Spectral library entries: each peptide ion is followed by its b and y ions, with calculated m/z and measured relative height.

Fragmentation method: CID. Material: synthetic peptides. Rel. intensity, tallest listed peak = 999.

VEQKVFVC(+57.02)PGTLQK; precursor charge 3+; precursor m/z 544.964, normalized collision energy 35
229.118 [120] b2
275.171 [10] y2
322.192 [210] y6++
357.177 [50] b3
402.208 [220] y7++
415.742 [60] b7++
451.742 [50] y8++
485.272 [10] b4
495.758 [559] b8++
525.276 [20] y9++
572.795 [10] b10++
574.810 [20] y10++
584.340 [30] b5
638.858 [100] y11++
643.377 [999] y6
702.887 [899] y12++
731.409 [60] b6
743.890 [20] b13++
767.408 [190] y13++
803.408 [110] y7
830.477 [150] b7
902.476 [20] y8
990.508 [80] b8

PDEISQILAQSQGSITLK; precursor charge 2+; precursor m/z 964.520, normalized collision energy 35
342.130 [50] b3
361.245 [70] y3
455.214 [70] b4
474.329 [40] y4
542.246 [30] b5
561.361 [30] y5
618.382 [90] y6
629.872 [10] y12++
670.304 [70] b6
737.417 [10] y14++
746.441 [90] y7
783.388 [220] b7
833.473 [330] y8
858.481 [10] y16++
896.472 [999] b8
915.994 [10] y17++
967.509 [10] b9
1032.568 [539] y10
1095.568 [160] b10
1145.652 [509] y11
1182.600 [60] b11
1258.737 [150] y12
1310.659 [50] b12
1367.680 [20] b13
1386.795 [80] y13
1454.712 [40] b14
1473.827 [170] y14
1567.796 [80] b15
1586.911 [70] y15
1668.844 [50] b16
1781.928 [40] b17

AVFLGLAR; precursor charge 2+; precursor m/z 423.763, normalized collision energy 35
171.113 [230] b2
175.119 [30] y1
246.156 [90] y2
318.181 [390] b3
338.711 [400] y6++
359.240 [110] y3
388.245 [50] y7++
416.262 [769] y4
431.265 [200] b4
488.287 [70] b5
529.346 [230] y5
601.371 [60] b6
672.408 [40] b7
676.414 [999] y6

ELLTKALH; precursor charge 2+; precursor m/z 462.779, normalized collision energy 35
156.077 [666] y1
243.134 [444] b2
340.198 [222] y3
341.716 [777] y6++
398.258 [333] y7++
468.293 [333] y4
569.341 [999] y5
682.425 [999] y6
769.482 [444] b7

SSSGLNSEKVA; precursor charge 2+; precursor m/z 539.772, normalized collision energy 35
175.071 [40] b2
189.123 [110] y2
317.218 [130] y3
319.125 [10] b4
432.209 [150] b5
446.261 [380] y4
452.740 [230] y9++
495.249 [999] b10++
496.256 [360] y10++
533.293 [20] y5
546.252 [60] b6
633.284 [30] b7
647.336 [360] y6
760.420 [50] y7
762.326 [140] b8
817.441 [140] y8
890.421 [679] b9
904.473 [170] y9
989.490 [80] b10

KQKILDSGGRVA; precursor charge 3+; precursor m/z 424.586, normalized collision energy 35
249.674 [19] b4++
257.161 [19] b2
273.653 [115] y6++
306.216 [77] b5++
331.167 [19] y7++
363.729 [519] b6++
385.256 [58] b3
402.246 [192] y4
407.245 [211] b7++
459.267 [557] y5
464.267 [19] b9++
498.340 [135] b4
508.298 [250] y10++
546.299 [999] y6
572.328 [653] y11++
591.851 [58] b11++
611.424 [58] b5
661.326 [423] y7
726.451 [38] b6
774.410 [38] y8
887.495 [38] y9

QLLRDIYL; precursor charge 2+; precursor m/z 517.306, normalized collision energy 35
242.150 [75] b2
295.165 [974] y2
355.234 [50] b3
370.227 [87] b6++
408.249 [62] y3
451.758 [999] b7++
453.276 [37] y7++
511.335 [50] b4
626.362 [62] b5
679.377 [100] y5
739.446 [649] b6
792.461 [250] y6
902.509 [237] b7
905.545 [25] y7